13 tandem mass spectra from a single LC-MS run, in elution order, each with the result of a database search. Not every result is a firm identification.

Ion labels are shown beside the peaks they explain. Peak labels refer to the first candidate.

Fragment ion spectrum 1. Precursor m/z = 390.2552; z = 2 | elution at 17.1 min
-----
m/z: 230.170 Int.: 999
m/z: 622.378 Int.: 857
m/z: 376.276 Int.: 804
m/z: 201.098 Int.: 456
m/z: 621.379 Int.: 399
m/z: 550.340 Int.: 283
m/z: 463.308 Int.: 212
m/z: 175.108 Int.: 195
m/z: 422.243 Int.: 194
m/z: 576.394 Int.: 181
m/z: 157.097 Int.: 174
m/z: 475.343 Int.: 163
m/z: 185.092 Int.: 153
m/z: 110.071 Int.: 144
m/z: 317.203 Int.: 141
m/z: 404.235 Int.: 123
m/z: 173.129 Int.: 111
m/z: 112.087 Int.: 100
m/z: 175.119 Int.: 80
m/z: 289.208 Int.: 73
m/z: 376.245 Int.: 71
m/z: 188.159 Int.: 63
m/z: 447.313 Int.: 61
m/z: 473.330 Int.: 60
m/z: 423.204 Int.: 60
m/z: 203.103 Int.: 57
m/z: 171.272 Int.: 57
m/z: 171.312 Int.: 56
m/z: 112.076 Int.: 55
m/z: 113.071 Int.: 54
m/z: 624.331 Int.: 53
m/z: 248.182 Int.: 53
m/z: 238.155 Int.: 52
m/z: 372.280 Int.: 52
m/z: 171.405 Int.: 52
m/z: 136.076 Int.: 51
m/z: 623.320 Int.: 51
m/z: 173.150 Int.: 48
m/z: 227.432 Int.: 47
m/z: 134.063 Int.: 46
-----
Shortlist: none found

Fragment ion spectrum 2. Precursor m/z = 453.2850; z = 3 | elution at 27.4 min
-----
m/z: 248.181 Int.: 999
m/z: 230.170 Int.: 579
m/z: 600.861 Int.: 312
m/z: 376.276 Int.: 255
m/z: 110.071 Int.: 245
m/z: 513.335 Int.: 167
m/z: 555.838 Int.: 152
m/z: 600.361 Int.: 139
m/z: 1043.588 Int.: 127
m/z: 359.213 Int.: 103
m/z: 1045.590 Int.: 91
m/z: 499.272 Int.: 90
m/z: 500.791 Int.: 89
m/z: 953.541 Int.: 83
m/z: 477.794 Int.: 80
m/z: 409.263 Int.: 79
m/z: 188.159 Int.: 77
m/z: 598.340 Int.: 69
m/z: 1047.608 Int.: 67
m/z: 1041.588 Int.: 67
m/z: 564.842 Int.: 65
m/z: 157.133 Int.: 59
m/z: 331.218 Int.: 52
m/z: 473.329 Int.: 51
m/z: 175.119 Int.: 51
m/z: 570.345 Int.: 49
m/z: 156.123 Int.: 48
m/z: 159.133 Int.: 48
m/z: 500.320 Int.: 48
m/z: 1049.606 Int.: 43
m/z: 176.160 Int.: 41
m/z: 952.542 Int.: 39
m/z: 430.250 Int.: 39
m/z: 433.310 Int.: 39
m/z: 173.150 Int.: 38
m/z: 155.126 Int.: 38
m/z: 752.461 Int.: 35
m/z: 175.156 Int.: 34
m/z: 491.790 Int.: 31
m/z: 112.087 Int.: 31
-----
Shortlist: unassigned

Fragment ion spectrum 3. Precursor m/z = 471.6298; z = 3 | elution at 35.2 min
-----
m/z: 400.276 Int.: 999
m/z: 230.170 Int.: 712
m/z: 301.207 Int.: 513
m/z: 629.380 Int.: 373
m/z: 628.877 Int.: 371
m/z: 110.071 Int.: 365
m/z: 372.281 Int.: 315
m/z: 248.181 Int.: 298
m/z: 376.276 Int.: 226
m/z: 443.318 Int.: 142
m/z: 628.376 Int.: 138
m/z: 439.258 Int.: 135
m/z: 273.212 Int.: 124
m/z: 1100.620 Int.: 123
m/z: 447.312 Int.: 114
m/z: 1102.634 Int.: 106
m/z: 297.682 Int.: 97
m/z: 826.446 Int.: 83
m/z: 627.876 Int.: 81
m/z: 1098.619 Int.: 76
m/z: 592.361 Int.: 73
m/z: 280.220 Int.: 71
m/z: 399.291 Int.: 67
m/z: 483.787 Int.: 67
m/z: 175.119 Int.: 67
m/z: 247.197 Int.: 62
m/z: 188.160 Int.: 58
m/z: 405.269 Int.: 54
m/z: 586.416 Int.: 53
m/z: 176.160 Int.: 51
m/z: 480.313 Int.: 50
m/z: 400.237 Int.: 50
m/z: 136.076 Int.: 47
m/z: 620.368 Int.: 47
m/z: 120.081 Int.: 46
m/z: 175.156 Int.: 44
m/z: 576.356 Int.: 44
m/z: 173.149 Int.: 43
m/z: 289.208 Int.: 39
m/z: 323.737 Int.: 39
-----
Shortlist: no reliable match

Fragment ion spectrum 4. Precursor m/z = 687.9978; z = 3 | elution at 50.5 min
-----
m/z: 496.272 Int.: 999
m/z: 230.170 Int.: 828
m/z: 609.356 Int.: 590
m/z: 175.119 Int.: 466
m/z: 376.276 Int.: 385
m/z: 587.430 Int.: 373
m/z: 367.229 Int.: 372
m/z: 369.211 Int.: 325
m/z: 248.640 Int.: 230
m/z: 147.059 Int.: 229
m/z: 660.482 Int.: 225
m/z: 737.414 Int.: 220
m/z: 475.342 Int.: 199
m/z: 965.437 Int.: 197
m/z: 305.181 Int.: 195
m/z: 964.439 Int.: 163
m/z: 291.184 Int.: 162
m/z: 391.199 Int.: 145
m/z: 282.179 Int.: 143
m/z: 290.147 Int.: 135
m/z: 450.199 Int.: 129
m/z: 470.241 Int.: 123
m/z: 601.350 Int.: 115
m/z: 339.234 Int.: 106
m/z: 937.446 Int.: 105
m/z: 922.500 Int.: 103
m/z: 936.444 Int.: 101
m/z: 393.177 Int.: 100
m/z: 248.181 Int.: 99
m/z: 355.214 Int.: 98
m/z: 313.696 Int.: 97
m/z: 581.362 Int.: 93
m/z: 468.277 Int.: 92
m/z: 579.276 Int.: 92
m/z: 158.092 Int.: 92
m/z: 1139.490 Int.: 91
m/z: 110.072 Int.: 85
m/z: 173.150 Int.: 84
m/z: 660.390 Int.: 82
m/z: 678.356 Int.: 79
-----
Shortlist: unidentified

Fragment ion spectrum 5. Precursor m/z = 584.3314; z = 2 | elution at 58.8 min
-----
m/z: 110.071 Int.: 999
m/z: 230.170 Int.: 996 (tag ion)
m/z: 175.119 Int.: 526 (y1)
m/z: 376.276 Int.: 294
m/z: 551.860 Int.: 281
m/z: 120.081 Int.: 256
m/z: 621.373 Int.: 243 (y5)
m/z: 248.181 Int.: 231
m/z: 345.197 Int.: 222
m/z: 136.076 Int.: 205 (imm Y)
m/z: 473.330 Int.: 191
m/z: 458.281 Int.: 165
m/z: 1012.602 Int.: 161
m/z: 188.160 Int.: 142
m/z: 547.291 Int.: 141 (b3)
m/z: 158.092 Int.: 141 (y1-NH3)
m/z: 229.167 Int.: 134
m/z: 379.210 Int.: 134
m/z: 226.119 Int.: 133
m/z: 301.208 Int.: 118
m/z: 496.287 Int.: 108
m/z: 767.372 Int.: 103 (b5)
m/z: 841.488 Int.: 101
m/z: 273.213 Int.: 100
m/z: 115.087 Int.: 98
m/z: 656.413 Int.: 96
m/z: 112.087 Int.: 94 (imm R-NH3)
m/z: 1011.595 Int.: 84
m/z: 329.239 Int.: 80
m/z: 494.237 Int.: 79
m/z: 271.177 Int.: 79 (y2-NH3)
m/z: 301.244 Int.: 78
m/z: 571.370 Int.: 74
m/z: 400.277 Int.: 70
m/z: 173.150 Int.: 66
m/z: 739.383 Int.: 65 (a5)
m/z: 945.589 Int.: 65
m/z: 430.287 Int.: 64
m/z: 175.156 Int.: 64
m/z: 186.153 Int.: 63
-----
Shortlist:
  (+229.16)-TTDGYLLR, probability 0.55

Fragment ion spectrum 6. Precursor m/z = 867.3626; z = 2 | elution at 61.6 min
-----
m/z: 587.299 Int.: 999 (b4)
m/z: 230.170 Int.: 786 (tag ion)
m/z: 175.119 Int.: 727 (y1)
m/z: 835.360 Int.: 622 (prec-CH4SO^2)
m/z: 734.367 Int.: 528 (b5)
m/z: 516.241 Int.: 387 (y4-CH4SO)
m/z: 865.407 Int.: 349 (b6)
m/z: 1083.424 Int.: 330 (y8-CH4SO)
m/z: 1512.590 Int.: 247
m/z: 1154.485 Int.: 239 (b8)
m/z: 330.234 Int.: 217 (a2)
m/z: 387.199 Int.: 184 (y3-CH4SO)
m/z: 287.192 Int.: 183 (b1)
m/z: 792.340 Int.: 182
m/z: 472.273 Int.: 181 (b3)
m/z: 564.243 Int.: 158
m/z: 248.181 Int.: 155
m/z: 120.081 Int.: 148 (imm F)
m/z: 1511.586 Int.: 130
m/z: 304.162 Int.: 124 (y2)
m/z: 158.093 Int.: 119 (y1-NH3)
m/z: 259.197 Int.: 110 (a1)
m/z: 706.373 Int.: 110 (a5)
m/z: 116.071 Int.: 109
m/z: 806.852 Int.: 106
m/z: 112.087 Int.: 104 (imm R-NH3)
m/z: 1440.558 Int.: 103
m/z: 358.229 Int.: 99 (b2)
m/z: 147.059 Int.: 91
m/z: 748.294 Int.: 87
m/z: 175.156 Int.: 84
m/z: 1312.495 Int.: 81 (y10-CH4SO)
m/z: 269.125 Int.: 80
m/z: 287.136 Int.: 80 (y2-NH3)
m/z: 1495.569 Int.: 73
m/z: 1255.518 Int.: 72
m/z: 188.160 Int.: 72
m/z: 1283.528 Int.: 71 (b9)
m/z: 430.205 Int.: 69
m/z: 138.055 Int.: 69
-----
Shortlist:
  [+229.1629]-GANDFMC[+71.0371]DEM[+15.9949]ER, probability 0.85
Protein: T-complex protein 1 subunit alpha (TCP1, P17987)

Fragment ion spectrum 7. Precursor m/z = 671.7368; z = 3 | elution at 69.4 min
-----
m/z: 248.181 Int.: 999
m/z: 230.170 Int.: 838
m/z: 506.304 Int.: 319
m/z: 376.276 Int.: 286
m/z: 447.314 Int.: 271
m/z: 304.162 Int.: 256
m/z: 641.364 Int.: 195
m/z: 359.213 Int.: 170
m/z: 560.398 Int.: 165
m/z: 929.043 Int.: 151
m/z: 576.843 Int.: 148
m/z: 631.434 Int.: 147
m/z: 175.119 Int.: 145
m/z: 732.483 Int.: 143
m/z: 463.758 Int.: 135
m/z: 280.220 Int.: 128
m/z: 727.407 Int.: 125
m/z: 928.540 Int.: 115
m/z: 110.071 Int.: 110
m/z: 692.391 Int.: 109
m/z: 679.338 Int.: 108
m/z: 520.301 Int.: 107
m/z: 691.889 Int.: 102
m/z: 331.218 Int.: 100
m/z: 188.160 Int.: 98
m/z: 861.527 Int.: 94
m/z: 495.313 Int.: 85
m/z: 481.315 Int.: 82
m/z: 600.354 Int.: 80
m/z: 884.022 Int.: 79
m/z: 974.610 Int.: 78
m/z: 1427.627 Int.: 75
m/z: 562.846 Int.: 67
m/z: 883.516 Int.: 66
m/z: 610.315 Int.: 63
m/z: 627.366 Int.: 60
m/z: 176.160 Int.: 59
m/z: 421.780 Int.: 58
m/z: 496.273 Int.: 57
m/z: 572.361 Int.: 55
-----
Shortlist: no reliable match

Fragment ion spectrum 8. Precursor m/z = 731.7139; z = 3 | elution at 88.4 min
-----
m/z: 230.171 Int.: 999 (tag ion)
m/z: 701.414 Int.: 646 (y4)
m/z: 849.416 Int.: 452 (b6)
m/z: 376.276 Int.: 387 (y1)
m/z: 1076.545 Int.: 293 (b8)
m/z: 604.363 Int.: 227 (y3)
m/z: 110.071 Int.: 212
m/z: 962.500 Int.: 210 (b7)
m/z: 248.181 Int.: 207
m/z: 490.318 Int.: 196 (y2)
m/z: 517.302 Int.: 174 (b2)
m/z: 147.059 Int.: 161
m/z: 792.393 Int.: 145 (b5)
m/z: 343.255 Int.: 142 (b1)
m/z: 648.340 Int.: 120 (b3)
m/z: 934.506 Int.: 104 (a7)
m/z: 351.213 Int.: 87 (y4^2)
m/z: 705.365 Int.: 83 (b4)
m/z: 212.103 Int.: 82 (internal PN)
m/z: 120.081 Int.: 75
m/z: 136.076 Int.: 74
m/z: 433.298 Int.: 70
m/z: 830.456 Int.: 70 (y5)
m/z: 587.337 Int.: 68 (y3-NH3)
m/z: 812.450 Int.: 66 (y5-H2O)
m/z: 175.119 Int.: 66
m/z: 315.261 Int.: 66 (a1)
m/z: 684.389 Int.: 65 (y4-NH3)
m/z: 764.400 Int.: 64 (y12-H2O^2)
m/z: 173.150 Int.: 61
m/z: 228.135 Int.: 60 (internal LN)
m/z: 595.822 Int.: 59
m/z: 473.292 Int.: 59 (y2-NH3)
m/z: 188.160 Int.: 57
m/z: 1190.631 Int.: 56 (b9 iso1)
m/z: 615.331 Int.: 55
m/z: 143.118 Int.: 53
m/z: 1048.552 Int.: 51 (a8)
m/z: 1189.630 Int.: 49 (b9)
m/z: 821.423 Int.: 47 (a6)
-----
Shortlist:
  [+229.1629]-LC[+71.0371]MGSGLNLC[+71.0371]EPNNK[+229.1629], probability 0.90
Protein: Serotransferrin (TF, P02787)

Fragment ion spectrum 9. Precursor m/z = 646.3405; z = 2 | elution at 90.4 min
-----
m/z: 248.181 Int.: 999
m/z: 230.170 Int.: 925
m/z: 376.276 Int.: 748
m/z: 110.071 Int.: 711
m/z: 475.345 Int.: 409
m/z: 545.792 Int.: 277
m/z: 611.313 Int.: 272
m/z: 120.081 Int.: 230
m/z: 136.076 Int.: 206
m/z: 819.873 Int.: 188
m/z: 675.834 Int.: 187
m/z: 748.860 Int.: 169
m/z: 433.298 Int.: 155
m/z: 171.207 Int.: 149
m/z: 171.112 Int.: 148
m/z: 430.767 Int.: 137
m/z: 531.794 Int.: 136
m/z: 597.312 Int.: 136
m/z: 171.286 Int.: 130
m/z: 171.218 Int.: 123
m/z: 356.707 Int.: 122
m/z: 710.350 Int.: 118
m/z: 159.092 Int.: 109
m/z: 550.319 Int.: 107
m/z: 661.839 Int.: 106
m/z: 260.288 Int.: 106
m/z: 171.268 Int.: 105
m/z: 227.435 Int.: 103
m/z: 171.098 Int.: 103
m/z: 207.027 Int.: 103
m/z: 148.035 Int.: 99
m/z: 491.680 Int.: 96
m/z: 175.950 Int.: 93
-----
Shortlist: none found

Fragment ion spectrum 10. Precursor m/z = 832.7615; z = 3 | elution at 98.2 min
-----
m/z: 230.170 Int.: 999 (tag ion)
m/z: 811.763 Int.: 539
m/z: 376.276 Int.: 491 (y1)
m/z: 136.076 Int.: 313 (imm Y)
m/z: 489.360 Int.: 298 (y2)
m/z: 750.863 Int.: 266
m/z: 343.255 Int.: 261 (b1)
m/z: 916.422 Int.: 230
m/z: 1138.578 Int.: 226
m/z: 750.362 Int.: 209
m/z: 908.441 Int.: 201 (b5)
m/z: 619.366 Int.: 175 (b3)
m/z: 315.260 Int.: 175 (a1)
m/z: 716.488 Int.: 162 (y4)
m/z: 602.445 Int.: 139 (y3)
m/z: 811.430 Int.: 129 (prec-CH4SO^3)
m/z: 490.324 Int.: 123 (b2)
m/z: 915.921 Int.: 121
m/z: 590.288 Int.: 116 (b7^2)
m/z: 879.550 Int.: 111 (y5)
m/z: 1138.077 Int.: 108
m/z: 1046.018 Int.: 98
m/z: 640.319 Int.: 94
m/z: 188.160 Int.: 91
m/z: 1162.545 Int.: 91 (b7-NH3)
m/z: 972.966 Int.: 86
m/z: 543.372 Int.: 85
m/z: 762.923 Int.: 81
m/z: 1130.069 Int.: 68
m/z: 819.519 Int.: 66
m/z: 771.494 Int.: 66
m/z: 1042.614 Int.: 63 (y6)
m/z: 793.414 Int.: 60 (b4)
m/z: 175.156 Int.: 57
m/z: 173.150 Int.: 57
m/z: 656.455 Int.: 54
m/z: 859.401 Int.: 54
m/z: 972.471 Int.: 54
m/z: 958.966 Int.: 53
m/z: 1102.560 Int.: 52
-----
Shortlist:
  [+229.1629]-LFEC[+71.0371]DRDQM[+15.9949]YYNLLK[+229.1629], probability 0.90
Protein: Leucine-rich PPR motif-containing protein, mitochondrial (LRPPRC, P42704)

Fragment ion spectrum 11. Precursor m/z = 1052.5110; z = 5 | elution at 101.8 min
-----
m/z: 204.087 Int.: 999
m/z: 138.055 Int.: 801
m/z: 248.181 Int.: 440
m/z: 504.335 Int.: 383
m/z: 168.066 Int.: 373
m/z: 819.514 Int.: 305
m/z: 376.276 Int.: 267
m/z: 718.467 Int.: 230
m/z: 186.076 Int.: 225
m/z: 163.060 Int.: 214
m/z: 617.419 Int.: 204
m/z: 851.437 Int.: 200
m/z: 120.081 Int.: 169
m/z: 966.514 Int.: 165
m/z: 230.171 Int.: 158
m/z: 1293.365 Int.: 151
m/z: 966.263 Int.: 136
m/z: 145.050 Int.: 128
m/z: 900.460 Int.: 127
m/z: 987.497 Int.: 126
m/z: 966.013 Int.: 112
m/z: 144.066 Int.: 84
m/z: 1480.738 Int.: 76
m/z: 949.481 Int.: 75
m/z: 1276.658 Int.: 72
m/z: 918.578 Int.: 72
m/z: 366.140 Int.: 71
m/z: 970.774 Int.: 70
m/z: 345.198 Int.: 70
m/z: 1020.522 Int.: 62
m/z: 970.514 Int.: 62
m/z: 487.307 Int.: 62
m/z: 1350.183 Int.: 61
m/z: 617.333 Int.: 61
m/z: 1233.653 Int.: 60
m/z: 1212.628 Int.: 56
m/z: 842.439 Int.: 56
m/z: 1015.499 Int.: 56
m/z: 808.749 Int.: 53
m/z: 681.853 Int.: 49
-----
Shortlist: unassigned

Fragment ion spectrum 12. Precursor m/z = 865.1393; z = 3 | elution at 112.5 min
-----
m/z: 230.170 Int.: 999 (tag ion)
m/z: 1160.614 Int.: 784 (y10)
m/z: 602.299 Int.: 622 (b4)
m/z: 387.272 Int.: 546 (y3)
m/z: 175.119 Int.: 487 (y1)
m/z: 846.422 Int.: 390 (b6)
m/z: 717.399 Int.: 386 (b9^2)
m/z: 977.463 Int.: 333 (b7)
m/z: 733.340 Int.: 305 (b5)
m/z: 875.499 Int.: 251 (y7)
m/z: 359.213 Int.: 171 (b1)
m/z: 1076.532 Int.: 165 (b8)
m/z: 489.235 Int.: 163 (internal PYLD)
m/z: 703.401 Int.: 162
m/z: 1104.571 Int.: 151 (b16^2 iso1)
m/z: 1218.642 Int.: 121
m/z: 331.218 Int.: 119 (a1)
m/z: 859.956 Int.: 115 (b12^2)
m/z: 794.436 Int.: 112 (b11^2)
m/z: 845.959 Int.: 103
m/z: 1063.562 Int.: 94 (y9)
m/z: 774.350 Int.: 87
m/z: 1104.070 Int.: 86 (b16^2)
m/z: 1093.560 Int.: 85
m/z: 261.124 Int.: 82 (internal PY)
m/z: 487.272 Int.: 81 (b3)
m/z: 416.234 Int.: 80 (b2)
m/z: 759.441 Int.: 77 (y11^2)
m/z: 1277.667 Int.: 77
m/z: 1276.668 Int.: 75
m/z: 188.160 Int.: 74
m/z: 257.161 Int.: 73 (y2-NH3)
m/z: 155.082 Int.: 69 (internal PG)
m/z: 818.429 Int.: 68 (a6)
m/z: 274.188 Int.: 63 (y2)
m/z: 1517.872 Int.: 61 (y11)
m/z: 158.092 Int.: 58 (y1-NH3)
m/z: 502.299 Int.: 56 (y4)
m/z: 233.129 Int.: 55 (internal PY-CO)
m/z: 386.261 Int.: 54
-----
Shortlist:
  (+229.16)-EGADMLMVK(+229.16)PGMPYLDIVR, probability 0.99
Mods: a TMT 6/10/11-plex tag on the N-terminus and a TMT 6/10/11-plex tag on K9
Precursor mass error: +3.0 ppm
Protein: Delta-aminolevulinic acid dehydratase (ALAD, P13716)
Stretches of unproven order: P13-L15

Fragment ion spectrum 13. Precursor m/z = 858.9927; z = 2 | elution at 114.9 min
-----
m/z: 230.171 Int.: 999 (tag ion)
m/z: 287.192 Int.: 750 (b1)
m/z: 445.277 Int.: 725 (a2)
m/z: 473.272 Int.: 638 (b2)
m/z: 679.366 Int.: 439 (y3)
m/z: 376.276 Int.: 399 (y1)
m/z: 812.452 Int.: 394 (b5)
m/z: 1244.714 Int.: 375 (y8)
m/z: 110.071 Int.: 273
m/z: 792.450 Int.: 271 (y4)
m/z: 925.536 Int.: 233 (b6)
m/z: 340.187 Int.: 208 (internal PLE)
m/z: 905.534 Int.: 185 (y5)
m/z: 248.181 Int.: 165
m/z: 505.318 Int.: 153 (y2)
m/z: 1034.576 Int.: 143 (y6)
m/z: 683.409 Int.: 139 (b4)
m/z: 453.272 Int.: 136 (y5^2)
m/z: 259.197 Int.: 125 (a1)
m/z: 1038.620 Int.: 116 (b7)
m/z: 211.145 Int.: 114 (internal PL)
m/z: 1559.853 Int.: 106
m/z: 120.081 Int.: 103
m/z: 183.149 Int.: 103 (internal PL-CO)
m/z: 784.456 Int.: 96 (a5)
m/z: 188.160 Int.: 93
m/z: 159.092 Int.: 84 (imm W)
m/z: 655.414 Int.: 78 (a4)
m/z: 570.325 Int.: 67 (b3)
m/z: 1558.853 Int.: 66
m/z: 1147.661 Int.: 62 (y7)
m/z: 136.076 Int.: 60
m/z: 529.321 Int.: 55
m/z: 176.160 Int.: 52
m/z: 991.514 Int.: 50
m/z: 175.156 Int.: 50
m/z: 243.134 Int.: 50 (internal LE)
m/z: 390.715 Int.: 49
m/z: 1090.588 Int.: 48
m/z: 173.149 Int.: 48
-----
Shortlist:
  [+229.1629]-GWPLELIC[+71.0371]EK[+229.1629], probability 0.50
  [+229.1629]-GWPLELLC[+71.0371]EK[+229.1629], probability 0.35
These differ only by I and L, which have the same mass.

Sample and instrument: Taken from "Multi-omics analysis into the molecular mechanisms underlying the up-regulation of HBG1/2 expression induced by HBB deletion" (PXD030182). The origin of the sample is Homo sapiens. Recorded for this sample: strain: HUDEP2; material: cells; mixed conditions: wild type and HBB knockout. For digestion, trypsin was used. Note that the data were acquired on LTQ Orbitrap with HCD fragmentation.